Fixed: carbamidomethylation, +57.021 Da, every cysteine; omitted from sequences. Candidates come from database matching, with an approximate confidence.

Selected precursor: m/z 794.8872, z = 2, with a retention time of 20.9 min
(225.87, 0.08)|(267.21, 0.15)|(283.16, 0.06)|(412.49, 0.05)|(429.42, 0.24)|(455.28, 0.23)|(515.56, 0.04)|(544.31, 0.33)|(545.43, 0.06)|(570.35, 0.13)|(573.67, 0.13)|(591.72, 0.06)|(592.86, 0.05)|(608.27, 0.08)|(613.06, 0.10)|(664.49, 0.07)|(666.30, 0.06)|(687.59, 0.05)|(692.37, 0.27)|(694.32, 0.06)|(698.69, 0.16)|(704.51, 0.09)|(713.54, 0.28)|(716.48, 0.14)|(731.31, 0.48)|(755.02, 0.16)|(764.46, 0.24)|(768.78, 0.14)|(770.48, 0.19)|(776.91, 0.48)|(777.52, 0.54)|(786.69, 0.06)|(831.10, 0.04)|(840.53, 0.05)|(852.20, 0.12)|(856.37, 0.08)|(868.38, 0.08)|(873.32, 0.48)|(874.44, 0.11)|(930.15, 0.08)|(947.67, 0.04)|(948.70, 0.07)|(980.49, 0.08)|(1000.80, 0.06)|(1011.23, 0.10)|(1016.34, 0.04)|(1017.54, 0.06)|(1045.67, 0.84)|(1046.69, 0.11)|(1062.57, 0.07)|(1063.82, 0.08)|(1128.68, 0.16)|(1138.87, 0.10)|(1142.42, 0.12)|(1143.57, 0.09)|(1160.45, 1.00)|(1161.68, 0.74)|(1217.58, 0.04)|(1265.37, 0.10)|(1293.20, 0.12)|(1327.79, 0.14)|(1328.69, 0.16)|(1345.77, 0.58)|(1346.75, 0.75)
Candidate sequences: {"STRVENGEGDDGKPK": "99%"}
Calculated mass: 1587.7489 Da; Error: +6.9 ppm; Share of listed intensity explained: 39%; Bonds covered: 6 of 14; Species: Rhizobium leguminosarum; Observed mass: 1587.760 Da; Order not fixed by the main ion series: S1-N6, G7-E8, G9-D10, P14-K15
Annotation:
412.49  y4-NH3
429.42  y4
544.31  y5
573.67  y11 2+ or b5
687.59  b6
716.48  y7
856.37  b8-NH3
873.32  b8
874.44  b8 13C
1017.54  a10
1045.67  b10
1046.69  b10 13C
1128.68  y11-NH3
1160.45  b11
1217.58  b12
1327.79  b13-H2O
1328.69  b13-NH3
1345.77  b13

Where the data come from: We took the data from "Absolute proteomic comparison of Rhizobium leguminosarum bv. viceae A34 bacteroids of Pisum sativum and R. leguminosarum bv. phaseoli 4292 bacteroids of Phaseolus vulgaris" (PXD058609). Sample conditions: material: root nodule bacteroids. Digested with trypsin. Mass spectrometer LTQ Orbitrap, fragmentation CID. Fragment tolerance: 0.5 m/z.